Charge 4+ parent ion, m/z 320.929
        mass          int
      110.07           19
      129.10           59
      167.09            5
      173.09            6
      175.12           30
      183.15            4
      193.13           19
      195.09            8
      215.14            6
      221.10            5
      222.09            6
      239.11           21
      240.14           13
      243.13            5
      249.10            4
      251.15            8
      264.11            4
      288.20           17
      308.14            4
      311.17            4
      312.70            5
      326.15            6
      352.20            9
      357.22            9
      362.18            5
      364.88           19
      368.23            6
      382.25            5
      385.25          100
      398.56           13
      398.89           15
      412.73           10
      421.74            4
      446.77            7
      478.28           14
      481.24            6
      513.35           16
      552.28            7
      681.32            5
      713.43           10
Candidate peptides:
- STHLEAEKPLR: 99%
PTMs: none | Formula: C55H93N17O18 | Matched intensity: 72% | Source protein: bMERB domain-containing protein 1 (BMERB1, Q96MC5) | Residues: 8-18 | Stretches of unproven order: A6-E7
Labelled peaks:
- 385.25: y3
- 175.12: y1
- 239.11: int(TH)
- 193.13: y3^2
- 110.07: imm H
- 364.88: y9^3
- 288.20: y2
- 513.35: y4
- 398.89: y10^3 iso1
- 478.28: y8^2
- 398.56: y10^3
- 713.43: y6
- 412.73: y7-H2O^2
- 357.22: y6^2
- 352.20: int(THL)
- 251.15: int(HL)
- 481.24: int(THLE)
- 326.15: b3
- 215.14: int(LE-CO)
- 368.23: y3-NH3
- 243.13: int(LE)
- 312.70: y5-H2O^2
- 221.10: int(TH-H2O)
- 421.74: y7^2
- 308.14: b3-H2O

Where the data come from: The specimen is from Homo sapiens. MS2 fragmentation method: HCD.